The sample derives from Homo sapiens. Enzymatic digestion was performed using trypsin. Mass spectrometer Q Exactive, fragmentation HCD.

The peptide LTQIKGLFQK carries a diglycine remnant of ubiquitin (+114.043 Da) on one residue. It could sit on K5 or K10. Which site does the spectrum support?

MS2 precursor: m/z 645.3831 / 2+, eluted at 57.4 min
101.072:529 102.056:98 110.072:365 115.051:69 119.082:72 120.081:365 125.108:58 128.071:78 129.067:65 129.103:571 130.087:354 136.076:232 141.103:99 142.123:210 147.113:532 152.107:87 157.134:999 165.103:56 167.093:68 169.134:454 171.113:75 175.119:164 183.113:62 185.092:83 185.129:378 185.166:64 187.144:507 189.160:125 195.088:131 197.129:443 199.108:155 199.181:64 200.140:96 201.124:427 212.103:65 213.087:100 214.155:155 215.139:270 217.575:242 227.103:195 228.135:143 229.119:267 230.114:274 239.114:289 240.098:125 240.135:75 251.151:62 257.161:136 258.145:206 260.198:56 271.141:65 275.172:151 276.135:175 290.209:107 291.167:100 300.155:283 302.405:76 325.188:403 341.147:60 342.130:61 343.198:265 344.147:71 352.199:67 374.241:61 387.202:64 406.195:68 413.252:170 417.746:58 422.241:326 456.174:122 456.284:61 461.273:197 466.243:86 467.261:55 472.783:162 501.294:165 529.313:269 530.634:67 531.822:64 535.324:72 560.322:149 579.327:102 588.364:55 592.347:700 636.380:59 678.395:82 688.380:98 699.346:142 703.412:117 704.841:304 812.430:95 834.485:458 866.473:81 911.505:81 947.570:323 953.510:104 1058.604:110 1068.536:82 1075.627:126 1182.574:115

Assigned site K5: LTQIK(+114.04)GLFQK. For y1 at 147.113, y3 at 422.241 and y5 at 592.347, K5 gives a match and placement on K10 gives none.

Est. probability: 99%
Identified fragments:
| m/z | ion |
|---|---|
| 147.113 | y1 |
| 275.172 | y2 |
| 422.241 | y3 |
| 535.324 | y4 |
| 592.347 | y5 |
| 834.485 | y6 |
| 417.746 | y6^2 |
| 947.570 | y7 |
| 1075.627 | y8 |
| 215.139 | b2 |
| 343.198 | b3 |
| 456.284 | b4 |
| 129.103 | y1-H2O |
| 130.087 | y1-NH3 |
| 257.161 | y2-H2O |
| 258.145 | y2-NH3 |
| 1058.604 | y8-NH3 |
| 197.129 | b2-H2O |
| 325.188 | b3-H2O |
| 187.144 | a2 |
| 636.380 | parent-H2O^2 |
| 413.252 | internal IK(+114.04)G |
| 560.322 | internal K(+114.04)GLF |
| 101.072 | Imm-Q |
| 120.081 | Imm-F |